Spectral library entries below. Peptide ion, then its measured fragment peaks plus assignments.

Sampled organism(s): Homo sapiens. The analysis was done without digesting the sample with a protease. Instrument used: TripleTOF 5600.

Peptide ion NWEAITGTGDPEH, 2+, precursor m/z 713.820
242.086	16	?
253.165	16	?
273.125	45	?
273.137	34	a2
273.141	45	?
284.100	53	b2-NH3
284.109	33	?
301.130	58	b2
301.134	21	?
301.147	20	?
311.145	23	?
337.143	17	?
339.202	23	?
382.162	22	?
382.168	29	?
382.176	100	y3
382.187	21	?
386.172	21	?
413.145	15	b3-NH3
413.156	14	?
430.171	36	b3
430.177	30	?
430.183	18	?
432.177	15	?
501.198	37	?
501.220	18	b4
513.311	25	?
554.213	19	y5
626.371	18	?
640.275	19	?
694.286	19	y7-H2O
706.389	18	?
745.355	19	?
757.383	27	?
795.331	21	y8-H2O
813.315	56	?
813.323	36	?
813.341	28	y8
813.351	49	?
813.373	34	?
926.406	22	y9
926.447	44	?
943.487	22	?
943.503	14	?
997.418	15	?
997.449	22	?
997.458	30	y10
997.466	79	?
997.485	15	?
997.491	15	?
1001.356	15	?
1001.400	15	?
1001.408	15	?
1001.420	15	?
1001.446	15	?
1001.482	15	?
1044.526	38	?
1126.498	32	y11
1126.522	62	?
1126.546	37	?
1426.598	24	?
1652.781	17	?
1678.833	22	?
1851.784	25	?
Probability correct: 0.99

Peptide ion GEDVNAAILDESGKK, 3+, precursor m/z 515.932
129.103	7	y1-H2O
142.055	5	?
215.124	8	?
239.111	5	?
257.115	7	?
281.141	7	?
284.141	8	?
302.100	10	b3
309.146	6	?
317.153	10	?
330.152	8	?
363.161	6	?
373.166	18	?
400.168	11	?
401.184	7	b4
426.182	7	?
457.241	7	?
471.228	6	?
479.280	7	?
483.257	6	?
504.244	6	?
509.923	7	parent-H2O^3
512.319	5	?
523.249	7	?
545.277	5	?
548.310	7	y5
573.319	20	y11^2
582.300	6	?
584.319	6	?
597.319	5	?
621.301	8	?
629.327	5	?
650.294	5	?
651.799	14	?
651.854	6	?
657.296	10	b7
659.283	10	?
663.332	30	y6
664.831	20	?
693.400	6	?
705.294	6	?
714.359	14	?
776.400	36	y7
776.461	12	?
786.376	6	?
838.379	6	?
856.485	6	?
864.386	6	?
889.509	35	y8
901.410	6	?
918.458	8	?
960.543	38	y9
971.528	7	?
1031.592	14	y10
1141.529	7	?
1145.673	7	?
1187.549	8	?
1295.648	10	?
1359.732	100	y13
1430.654	26	?
1544.228	15	?
1544.740	45	?
1753.667	9	?
1857.955	9	?
Probability correct: 0.99

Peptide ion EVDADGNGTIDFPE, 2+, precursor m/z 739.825
120.080	17	F immonium
229.114	6	b2
235.108	10	?
245.113	100	y2
245.132	6	?
257.209	4	?
262.159	5	?
265.118	4	?
295.105	7	?
326.136	5	b3-H2O
344.147	4	b3
371.210	4	?
382.181	4	?
392.181	10	y3
397.189	4	?
421.196	4	?
484.255	4	?
492.255	5	?
494.283	5	?
530.222	6	b5
537.274	4	?
614.223	4	?
701.297	6	b7
708.383	6	?
744.318	4	?
784.320	5	?
808.437	5	?
841.332	6	b9-H2O
859.338	9	b9
894.431	7	?
894.457	19	?
894.492	4	?
895.475	8	?
895.494	9	?
896.483	9	?
896.500	10	?
994.541	5	?
1079.453	5	?
1108.540	4	?
1108.607	9	?
1160.561	4	?
1177.591	4	?
1179.642	7	?
1180.600	4	?
1180.671	4	?
1216.575	6	?
1234.529	6	b12
1234.570	4	?
1234.579	4	?
1234.600	5	?
1279.651	5	?
1281.674	7	?
1281.690	5	?
1332.685	5	?
1377.684	4	?
1378.622	8	?
1459.738	5	?
1459.771	6	?
1477.695	5	?
1477.798	30	?
1477.834	17	?
1477.993	5	?
1620.824	6	?
2138.910	5	?
Probability correct: 0.99

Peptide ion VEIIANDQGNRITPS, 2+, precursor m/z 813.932
199.175	11	?
201.123	18	a2
203.103	46	y2
229.119	57	b2
275.102	9	?
304.155	9	y3
342.206	26	b3
413.253	17	?
414.193	6	?
427.295	12	a4
438.224	9	?
455.289	9	b4
532.278	7	?
542.301	6	?
595.367	8	?
669.351	7	y6-H2O
687.388	7	y6
712.879	13	b13^2
744.407	13	y7
756.335	11	?
785.418	5	?
795.404	5	?
838.406	5	?
841.426	5	?
843.362	5	?
851.404	8	?
854.474	5	y8-H2O
855.425	19	y8-NH3
869.444	11	?
872.476	47	y8
882.377	12	?
899.462	8	?
942.496	11	?
952.448	6	?
987.477	20	y9
996.504	8	?
1053.566	11	?
1083.557	14	y10-H2O
1101.538	55	y10
1152.560	6	?
1154.559	19	y11-H2O
1165.652	6	?
1172.582	53	y11
1196.659	9	?
1210.602	12	b11
1210.703	9	?
1278.665	6	?
1285.680	57	y12
1306.665	12	b12-NH3
1311.641	6	?
1323.729	15	b12
1323.812	6	?
1378.769	5	?
1380.757	25	y13-H2O
1383.763	6	?
1396.753	22	a13
1398.712	9	y13
1406.792	22	b13-H2O
1424.763	100	b13
1625.888	10	?
1947.930	7	?
2570.887	7	?
2671.246	12	?
2931.263	8	?
Probability correct: 0.99